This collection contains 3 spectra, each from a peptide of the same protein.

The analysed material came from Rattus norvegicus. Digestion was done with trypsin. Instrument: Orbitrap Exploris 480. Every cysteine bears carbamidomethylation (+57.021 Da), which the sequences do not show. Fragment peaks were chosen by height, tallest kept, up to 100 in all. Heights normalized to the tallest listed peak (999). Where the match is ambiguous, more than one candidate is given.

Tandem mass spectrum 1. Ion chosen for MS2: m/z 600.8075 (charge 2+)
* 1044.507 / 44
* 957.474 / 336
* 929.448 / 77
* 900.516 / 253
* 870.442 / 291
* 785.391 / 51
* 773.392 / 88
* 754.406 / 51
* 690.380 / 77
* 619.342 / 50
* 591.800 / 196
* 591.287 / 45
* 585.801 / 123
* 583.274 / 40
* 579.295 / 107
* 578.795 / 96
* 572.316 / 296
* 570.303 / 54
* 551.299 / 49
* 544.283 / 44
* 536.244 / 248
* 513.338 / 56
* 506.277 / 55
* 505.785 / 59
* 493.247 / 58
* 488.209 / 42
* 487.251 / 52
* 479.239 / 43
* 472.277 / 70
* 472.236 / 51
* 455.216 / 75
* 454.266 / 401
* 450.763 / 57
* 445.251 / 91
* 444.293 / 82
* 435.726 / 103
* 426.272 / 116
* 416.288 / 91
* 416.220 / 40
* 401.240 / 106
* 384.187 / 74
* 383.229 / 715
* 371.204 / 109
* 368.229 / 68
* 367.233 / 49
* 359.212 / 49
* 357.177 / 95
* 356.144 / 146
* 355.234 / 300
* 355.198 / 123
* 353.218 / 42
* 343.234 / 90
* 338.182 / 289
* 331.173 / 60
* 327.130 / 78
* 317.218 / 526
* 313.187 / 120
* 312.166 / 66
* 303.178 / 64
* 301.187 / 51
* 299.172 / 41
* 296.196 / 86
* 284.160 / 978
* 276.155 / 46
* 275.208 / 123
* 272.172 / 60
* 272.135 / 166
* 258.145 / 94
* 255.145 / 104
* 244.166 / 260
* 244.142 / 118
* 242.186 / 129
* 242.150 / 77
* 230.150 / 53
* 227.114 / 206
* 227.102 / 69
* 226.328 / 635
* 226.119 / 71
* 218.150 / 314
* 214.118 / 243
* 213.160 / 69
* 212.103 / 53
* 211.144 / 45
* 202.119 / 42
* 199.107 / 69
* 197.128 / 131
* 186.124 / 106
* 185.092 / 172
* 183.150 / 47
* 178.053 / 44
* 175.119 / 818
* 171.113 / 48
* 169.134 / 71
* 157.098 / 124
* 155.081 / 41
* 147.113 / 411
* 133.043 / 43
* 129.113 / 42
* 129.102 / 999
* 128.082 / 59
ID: SRSPGATQSGPR
Estimated confidence: firm
Other candidates: none
Marked peaks: immonium R 129.113, y1 175.119, b2-NH3 227.114, b2 244.142, y2-NH3 255.145, y2 272.172, a3 303.178, y3-NH3 312.166, b3 331.173, y4 416.220, y9(2+) 435.726, y10(2+) 479.239, y5 544.283, parent-H2O(2+) 591.800, y8 773.392, b8 785.391, y9 870.442, b10 929.448, y10 957.474

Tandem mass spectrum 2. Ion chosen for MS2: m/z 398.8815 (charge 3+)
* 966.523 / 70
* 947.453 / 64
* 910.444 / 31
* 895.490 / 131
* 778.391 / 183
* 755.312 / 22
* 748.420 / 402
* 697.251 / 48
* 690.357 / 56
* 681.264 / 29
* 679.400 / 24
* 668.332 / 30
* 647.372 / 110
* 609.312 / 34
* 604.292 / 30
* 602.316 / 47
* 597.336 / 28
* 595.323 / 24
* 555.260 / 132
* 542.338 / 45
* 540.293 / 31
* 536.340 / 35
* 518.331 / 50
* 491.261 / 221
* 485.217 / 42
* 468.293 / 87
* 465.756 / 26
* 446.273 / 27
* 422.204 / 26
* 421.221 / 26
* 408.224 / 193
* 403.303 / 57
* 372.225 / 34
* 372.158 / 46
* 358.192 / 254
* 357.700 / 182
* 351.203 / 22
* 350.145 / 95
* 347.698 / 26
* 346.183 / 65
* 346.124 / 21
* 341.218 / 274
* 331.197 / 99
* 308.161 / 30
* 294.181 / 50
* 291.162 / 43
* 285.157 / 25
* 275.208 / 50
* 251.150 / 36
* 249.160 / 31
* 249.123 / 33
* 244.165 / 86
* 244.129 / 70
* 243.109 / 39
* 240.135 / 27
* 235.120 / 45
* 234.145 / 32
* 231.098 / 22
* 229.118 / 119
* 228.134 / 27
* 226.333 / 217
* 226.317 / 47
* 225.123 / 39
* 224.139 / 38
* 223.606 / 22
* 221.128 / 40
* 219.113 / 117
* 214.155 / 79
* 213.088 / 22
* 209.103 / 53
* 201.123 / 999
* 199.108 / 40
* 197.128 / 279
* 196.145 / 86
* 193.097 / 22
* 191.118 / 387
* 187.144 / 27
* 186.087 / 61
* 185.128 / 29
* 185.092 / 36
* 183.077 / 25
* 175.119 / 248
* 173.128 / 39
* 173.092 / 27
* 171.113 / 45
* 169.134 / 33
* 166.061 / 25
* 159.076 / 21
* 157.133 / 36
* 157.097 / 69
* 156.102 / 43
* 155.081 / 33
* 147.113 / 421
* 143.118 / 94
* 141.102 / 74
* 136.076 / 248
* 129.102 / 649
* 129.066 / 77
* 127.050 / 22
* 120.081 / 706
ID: DLAFTEDKKK
Estimated confidence: good
Other candidates: none
Marked peaks: immonium F 120.081, y1-H2O 129.102, y1 147.113, a2 201.123, b2 229.118, y2 275.208, TED internal 346.124, DKK internal 372.225, y3 403.303, y4 518.331, y5 647.372, y6 748.420, y7 895.490, y8 966.523

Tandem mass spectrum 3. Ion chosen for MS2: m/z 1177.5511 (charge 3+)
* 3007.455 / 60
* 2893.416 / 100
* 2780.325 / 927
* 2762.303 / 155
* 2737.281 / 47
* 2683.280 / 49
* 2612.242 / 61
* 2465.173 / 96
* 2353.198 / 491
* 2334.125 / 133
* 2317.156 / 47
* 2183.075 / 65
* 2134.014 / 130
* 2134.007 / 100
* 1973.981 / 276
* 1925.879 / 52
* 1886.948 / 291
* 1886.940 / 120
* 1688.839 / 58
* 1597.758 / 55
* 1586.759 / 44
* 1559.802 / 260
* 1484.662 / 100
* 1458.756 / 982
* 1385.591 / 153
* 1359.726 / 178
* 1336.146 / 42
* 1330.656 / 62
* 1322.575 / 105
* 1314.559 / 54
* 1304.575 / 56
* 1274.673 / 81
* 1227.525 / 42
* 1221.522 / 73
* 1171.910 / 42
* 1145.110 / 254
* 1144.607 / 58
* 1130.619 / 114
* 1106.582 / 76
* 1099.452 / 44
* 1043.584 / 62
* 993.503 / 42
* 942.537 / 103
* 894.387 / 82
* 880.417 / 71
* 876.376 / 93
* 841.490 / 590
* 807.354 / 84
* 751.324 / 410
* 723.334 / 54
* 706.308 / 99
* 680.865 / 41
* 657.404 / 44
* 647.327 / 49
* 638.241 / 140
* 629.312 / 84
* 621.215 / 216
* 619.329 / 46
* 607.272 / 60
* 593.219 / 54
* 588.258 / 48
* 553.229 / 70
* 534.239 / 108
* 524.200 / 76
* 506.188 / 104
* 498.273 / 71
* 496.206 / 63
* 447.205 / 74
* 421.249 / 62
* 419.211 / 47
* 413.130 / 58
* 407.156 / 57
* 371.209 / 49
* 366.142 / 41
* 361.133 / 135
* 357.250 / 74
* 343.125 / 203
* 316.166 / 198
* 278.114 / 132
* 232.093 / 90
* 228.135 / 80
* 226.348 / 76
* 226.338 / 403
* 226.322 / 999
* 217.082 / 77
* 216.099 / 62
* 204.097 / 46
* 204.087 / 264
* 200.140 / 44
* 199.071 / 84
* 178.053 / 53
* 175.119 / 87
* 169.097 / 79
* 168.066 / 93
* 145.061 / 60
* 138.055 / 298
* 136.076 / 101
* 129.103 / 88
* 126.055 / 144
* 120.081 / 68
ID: SGSEYNLPAFMSLCSPTETPSGSSTTPSSGRPLK
Estimated confidence: firm
Other candidates: none
Marked peaks: immonium F 120.081, y1-H2O 129.103, immonium Y 136.076, b2 145.061, PA internal 169.097, SE-H2O internal 199.071, NL-CO internal 200.140, a3 204.097, SE internal 217.082, NL internal 228.135, b3 232.093, YN internal 278.114, PAF internal 316.166, b4-H2O 343.125, y3 357.250, b4 361.133, EYN internal 407.156, y8(2+) 421.249, PAFM internal 447.205, a5 496.206, b5-H2O 506.188, b5 524.200, PAFMS internal 534.239, b6-NH3 621.215, b6 638.241, PAFMSL internal 647.327, y6 657.404, a7 723.334, b7 751.324, y8 841.490, y9 942.537, y10 1043.584, y11 1130.619, y13 1274.673, y15 1458.756, y16 1559.802, y17 1688.839, y19 1886.948, y20 1973.981, y21 2134.007, y23 2334.125, y24 2465.173, y25 2612.242, y26 2683.280, y27-H2O 2762.303, y27 2780.325, y28 2893.416, y29 3007.455
Likely interfering peptide: LTESPCALVASQYGWSGNMER (2+), giving y1 175.119, y10 1227.525, y11 1314.559, y12 1385.591, y13 1484.662

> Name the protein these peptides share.
Protein bassoon (Bsn, O88778).